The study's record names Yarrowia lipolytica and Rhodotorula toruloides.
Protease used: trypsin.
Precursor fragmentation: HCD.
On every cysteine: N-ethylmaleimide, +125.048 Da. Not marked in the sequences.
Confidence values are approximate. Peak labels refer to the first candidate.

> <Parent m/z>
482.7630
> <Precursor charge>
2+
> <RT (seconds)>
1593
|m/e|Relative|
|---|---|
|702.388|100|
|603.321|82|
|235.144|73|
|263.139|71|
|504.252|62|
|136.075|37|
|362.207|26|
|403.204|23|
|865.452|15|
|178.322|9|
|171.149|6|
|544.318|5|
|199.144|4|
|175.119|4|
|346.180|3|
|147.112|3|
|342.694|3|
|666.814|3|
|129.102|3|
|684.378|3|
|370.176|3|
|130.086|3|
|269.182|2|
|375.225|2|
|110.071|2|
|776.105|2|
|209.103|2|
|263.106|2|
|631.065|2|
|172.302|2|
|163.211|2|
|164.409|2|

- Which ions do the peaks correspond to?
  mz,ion
175.119,y1
346.180,y3
403.204,y4
504.252,y5
603.321,y6
702.388,y7
865.452,y8
263.139,b2
362.207,b3
684.378,y7-H2O
342.694,y7-H2O++
235.144,a2
171.149,internal-VV-CO
199.144,internal-VV
136.075,immonium Y

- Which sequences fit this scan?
  VYVVTGGNR [99%]

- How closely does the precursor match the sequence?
  The theoretical m/z is 482.7642, which gives an error of -2.4 ppm.

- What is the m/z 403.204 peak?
  That peak, m/z 403.204, is y4: the last 4 residues (GGNR), charge 1+.